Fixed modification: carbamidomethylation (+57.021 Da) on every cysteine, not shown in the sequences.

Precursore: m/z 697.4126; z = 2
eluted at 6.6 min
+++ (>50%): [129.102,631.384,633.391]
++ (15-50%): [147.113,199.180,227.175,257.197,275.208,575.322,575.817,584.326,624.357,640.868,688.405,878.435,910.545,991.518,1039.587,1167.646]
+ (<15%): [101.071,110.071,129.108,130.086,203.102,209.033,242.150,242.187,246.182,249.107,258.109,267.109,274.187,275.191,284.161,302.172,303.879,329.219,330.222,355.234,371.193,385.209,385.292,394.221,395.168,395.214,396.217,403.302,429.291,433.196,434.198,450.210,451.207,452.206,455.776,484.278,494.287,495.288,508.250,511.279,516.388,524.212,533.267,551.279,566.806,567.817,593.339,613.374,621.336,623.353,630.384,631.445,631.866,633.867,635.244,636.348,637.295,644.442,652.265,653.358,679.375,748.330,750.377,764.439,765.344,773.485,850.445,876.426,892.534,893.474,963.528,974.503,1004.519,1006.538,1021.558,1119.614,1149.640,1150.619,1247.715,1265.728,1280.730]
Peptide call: ILQEHEQIKKK
Assignment confidence: 0.99
Other candidates: none
PTMs: none
Formula: C62H108N18O18
Matched intensity: 63%
Backbone bonds with an ion: 10 of 10
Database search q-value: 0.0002
Source protein: Eukaryotic translation initiation factor 3 subunit A (EIF3A, Q14152)
Location: 624-634
Taxon: Homo sapiens
Observed mass: 1392.811 Da
Order taken from the database: none
Annotated peaks:
y1-H2O 129.10
y10++ 640.87
a2 199.18
b8 991.52
b7 878.44
y7 910.55
y2 275.21
y8 1039.59
y9 1167.65
y9-H2O++ 575.32
b10++ 624.36
y9++ 584.33
y9-NH3++ 575.82
p-H2O++ 688.41
y1 147.11
b2 227.18
y2-H2O 257.20
b9 1119.61
b6 750.38
y6 773.49
Imm-Q 101.07
y3 403.30
b3 355.23
y9-NH3 1150.62
internal-QE 258.11
b5 621.34
y1-NH3 130.09
y7++ 455.78
y5 644.44
internal-LQEH 508.25
a5 593.34
b10 1247.72
y4 516.39
a8 963.53
y9-H2O 1149.64
y10-H2O++ 631.87
b4 484.28
internal-LQ 242.15
internal-QEH 395.17
internal-QEHE 524.21
internal-LQE 371.19
y10 1280.73
internal-EH 267.11
a7 850.45
y3-H2O 385.29
Imm-H 110.07
y7-H2O 892.53
internal-IK 242.19

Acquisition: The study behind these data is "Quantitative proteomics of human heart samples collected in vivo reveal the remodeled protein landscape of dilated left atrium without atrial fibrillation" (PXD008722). The analysed material came from Homo sapiens. Experimental condition: material: right atrium biopsy; clinical group: mitral valve regurgitation; fraction: 7. Proteolytic enzyme: trypsin. Spectra were recorded on Q Exactive using HCD fragmentation.